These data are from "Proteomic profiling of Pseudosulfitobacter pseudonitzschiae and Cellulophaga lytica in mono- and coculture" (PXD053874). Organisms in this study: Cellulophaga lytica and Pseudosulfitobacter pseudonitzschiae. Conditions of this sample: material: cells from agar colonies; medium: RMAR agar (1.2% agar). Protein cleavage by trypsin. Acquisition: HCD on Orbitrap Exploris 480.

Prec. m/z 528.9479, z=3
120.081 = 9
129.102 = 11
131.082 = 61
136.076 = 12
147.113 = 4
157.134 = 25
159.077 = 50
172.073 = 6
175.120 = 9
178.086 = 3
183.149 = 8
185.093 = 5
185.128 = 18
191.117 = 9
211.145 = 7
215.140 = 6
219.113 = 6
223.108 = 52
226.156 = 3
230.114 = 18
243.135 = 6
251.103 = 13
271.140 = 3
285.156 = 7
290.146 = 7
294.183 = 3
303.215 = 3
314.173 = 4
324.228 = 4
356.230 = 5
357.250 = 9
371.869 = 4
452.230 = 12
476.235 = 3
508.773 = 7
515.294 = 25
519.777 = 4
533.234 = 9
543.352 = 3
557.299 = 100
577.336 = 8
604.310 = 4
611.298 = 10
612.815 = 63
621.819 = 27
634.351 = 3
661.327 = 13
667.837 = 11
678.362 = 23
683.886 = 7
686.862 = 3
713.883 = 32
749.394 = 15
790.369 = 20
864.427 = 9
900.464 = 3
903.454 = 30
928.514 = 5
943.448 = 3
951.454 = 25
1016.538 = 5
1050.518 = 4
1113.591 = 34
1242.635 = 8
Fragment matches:
y1: 175.120
y2: 290.146
y4: 533.234
y5: 661.327
y6: 790.369
y7: 903.454
y7(2+): 452.230
y8: 1016.538
y8(2+): 508.773
y9: 1113.591
y9(2+): 557.299
y10: 1242.635
y10(2+): 621.819
y11(2+): 678.362
y12(2+): 713.883
y13(2+): 749.394
b2: 159.077
b3: 230.114
y10-18(2+): 612.815
a2: 131.082
internal-AI-28: 157.134
internal-PI-28: 183.149
internal-AI: 185.128
internal-PI: 211.145
internal-IE-28: 215.140
internal-IE: 243.135
internal-AIE: 314.173
internal-PIL: 324.228
Shortlist:
* SAAIEPILEKNEDR (secure)
Explained intensity: 67%; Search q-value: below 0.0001; Protein match: ribonucleoside-diphosphate reductase (Celly_1671, F0RAT9); Protein positions: 2-15; Stretches of unproven order: N11-E12
Probably co-isolated: SYLGNVSDAYPDRK, charge 3, m/z 528.93; its peaks: y1 147.113, b2 251.103, y2 303.215, y4 515.294, y7 864.427, y8 951.454, y9 1050.518